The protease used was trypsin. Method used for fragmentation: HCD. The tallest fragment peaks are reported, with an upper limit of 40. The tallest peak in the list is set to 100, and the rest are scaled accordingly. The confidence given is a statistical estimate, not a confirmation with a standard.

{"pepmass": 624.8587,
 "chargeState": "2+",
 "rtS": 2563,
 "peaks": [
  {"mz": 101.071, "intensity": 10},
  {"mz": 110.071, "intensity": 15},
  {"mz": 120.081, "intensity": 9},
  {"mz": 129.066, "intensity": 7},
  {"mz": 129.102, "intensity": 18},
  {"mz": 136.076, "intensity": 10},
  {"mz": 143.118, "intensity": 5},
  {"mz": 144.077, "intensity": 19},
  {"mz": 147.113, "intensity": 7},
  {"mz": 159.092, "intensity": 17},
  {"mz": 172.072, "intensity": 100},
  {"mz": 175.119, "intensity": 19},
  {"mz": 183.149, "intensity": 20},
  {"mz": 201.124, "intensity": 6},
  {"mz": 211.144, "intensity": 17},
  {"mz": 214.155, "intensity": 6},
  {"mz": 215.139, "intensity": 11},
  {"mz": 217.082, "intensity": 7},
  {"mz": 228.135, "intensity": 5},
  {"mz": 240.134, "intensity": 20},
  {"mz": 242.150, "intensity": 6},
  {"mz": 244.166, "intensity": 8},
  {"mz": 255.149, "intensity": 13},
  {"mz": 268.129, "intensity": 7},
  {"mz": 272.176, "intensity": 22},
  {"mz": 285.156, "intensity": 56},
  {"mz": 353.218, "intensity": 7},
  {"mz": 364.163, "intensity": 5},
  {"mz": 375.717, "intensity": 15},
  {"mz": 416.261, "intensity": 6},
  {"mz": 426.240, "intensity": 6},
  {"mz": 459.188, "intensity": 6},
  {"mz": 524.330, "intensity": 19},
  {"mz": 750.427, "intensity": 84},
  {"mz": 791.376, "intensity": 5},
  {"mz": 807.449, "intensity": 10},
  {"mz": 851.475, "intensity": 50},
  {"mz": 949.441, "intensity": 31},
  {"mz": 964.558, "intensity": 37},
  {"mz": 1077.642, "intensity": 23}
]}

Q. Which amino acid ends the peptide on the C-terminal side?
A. Arginine [R].

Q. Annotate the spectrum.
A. y1 +R (175.119), y4 +HVL (524.330), y6 +PE (750.427), y6 2+ (375.717), y7 +T (851.475), y7 2+ (426.240), y8 +L (964.558), y9 +L (1077.642), b1 +(carb)-Q (172.072), b2 +L (285.156), b2-NH3 (268.129), a1 (144.077), int. LT (215.139), int. PEH (364.163), immonium Q (101.071), immonium H (110.071)

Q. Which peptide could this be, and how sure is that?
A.
  (carb)-QLLTPEHVLR [99%]

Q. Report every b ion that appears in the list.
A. b1 and b2.

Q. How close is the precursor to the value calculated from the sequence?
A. Error +3.4 ppm vs. calculated m/z 624.8566.

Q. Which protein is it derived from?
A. Agrin (AGRN, O00468), residues 1801 to 1810.